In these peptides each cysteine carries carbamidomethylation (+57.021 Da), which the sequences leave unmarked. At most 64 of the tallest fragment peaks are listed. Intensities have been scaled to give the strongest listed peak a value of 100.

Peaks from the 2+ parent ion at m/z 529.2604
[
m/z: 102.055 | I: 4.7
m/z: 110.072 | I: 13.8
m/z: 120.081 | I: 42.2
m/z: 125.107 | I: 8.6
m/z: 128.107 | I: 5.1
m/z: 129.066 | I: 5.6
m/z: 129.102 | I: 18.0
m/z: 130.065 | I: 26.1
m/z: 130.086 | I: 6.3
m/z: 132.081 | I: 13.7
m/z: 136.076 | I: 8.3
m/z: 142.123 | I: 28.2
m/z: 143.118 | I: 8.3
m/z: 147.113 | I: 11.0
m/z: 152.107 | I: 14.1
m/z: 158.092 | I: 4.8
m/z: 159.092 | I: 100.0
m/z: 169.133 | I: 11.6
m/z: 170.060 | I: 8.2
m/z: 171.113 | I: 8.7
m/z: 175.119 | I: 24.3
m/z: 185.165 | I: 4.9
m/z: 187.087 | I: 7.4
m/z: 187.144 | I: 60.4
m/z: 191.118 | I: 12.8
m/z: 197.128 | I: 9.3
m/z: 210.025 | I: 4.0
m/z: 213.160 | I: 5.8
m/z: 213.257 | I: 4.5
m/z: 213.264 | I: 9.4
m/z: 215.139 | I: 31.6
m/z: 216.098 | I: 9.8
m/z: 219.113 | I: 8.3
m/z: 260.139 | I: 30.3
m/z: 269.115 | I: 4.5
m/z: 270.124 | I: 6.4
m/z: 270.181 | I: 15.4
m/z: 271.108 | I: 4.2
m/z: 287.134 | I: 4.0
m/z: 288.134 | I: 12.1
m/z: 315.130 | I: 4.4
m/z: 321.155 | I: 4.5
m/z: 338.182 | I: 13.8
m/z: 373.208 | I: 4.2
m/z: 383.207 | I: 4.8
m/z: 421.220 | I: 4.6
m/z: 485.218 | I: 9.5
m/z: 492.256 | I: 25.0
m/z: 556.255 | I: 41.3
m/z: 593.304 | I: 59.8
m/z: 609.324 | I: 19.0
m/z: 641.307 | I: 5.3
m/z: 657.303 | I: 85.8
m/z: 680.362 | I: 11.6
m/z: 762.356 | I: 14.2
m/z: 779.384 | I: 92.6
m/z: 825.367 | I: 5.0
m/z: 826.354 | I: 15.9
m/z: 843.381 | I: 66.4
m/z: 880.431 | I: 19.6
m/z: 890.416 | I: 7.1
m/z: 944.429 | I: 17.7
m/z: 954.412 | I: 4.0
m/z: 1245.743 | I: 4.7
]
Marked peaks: {"y1+ +R": 175.119, "y2+ +Y": 338.182, "y3+ +M[+15.9949]": 485.218, "y4+ +A": 556.255, "y5+ +T": 657.303, "y6+ +W": 843.381, "y7+ +T": 944.429, "b2+ +LT": 215.139, "y1-NH3+": 158.092, "y2-NH3+": 321.155, "y3-CH4SO+": 421.220, "y4-CH4SO+": 492.256, "y5-CH4SO+": 593.304, "y6-CH4SO+": 779.384, "y6-H2O+": 825.367, "y6-NH3+": 826.354, "y7-CH4SO+": 880.431, "b2-H2O+": 197.128, "b3-H2O+": 383.207, "a2+": 187.144, "internal TW-CO": 260.139, "internal TW-H2O": 270.124, "internal TW": 288.134, "imm. Y": 136.076, "imm. W": 159.092}
Top candidate: LTWTAM[+15.9949]YR - 99%
Formula: C48H72N12O13S | Error: -0.0 ppm | Intensity explained: 65% | Bond coverage: 7 of 7 | Precursor neutral mass: 1056.506 Da

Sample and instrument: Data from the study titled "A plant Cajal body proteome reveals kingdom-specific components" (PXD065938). Origin (species): Nicotiana benthamiana. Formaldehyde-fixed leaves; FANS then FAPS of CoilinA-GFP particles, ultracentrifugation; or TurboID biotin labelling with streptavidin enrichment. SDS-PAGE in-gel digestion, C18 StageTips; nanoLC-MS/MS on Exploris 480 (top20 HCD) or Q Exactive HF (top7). Recorded for this sample: material: leaf; extract: streptavidin-enriched biotinylated proteins; treatment: biotin labelling; method: Q Exactive HF, top7; pooled peak list. The protein sample was treated with trypsin for digestion. The software merged each recognised isotope cluster into one peak at charge 1.